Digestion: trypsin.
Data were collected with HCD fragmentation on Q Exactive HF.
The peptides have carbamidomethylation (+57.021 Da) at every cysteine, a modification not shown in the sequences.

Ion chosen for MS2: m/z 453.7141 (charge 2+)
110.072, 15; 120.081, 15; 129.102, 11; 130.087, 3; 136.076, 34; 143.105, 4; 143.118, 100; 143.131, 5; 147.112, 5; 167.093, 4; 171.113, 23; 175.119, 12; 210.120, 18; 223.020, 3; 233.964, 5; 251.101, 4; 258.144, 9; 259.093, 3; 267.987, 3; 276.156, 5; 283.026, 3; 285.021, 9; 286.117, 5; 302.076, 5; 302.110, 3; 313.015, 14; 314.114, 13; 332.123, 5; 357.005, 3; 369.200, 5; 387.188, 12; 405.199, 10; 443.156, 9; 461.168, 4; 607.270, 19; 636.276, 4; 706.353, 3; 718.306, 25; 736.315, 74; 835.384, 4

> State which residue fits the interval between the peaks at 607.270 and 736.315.
Gap: 129.045 | Match: glutamate (E) | Residue mass: 129.043

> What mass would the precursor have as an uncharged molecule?
The calculation (m/z − 1.00728) × 2 returns 905.414 Da.

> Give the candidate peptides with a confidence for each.
AVEW[+15.9949]EEK [highly likely, 90%]

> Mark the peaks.
147.112: y1+
276.156: y2+
405.199: y3+
607.270: y4+
736.315: y5+
835.384: y6+
171.113: b2+
129.102: y1-H2O+
130.087: y1-NH3+
258.144: y2-H2O+
387.188: y3-H2O+
718.306: y5-H2O+
143.118: a2+
259.093: internal-EE
314.114: internal-EW[+15.9949]-H2O
332.123: internal-EW[+15.9949]
443.156: internal-EW[+15.9949]E-H2O
461.168: internal-EW[+15.9949]E

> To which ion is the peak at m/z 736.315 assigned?
The peak at m/z 736.315 comes from y5+, that is, the last 5 residues (EWEEK), charge 1+.

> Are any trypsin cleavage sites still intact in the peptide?
None.